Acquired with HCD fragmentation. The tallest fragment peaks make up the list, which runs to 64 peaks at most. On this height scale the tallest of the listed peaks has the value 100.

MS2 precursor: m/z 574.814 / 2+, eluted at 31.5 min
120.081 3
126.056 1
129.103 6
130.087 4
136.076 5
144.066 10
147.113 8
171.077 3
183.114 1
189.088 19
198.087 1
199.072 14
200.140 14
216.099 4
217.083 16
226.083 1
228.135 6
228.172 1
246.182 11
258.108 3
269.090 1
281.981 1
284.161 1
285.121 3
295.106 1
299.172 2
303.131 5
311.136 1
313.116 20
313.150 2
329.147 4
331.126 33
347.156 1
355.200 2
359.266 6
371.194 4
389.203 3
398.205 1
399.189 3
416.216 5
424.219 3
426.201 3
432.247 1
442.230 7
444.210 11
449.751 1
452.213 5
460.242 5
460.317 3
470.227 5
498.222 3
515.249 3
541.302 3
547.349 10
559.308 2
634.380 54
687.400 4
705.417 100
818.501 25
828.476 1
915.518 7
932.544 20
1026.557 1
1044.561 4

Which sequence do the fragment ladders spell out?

The neutral mass of the precursor (m/z 574.814, 2+) is 1147.613 Da.

y ions, from the C-terminus, starting at water plus a proton (19.018):
y1 147.113: +128.095 = K
y2 246.182: +99.069 = V
y3 359.266: +113.084 = L/I
y4 460.317: +101.051 = T
y5 547.349: +87.032 = S
y6 634.380: +87.031 = S
y7 705.417: +71.037 = A
y8 818.501: +113.084 = L/I
y9 932.544: +114.043 = N
Difference between MH+ and the last y ion: 216.08 = a mass that would fit D + T, or E + S

b ladder from the N-terminus, baseline proton = 1.007:
b2 217.083: +216.076 = a mass that would fit D + T, or E + S
b3 331.126: +114.043 = N
b4 444.210: +113.084 = L/I
b5 515.249: +71.039 = A

These singly charged ions give only part of the sequence: [216.076]NLASSTLVK. Each L may be isoleucine.

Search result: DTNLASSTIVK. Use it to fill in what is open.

The gap of 216.076 is DT, calculated 216.075.
The whole peptide comes to 1147.608 Da, against 1147.613 measured.

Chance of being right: 99%
Fragment annotation: 705.42 (y7); 634.38 (y6); 331.13 (b3); 818.50 (y8); 313.12 (b3-H2O); 932.54 (y9); 189.09 (a2); 217.08 (b2); 199.07 (b2-H2O); 200.14 (internal NL-CO); 246.18 (y2); 444.21 (b4); 547.35 (y5); 147.11 (y1); 915.52 (y9-NH3); 228.14 (internal NL); 359.27 (y3); 129.10 (y1-H2O); 303.13 (a3); 416.22 (a4); 687.40 (y7-H2O); 130.09 (y1-NH3); 216.10 (internal TN); 389.20 (internal SSTI); 426.20 (b4-H2O); 460.32 (y4); 515.25 (b5); 498.22 (b5-NH3); 299.17 (internal NLA); 347.16 (internal ASST); 198.09 (internal TN-H2O); 228.17 (y2-H2O)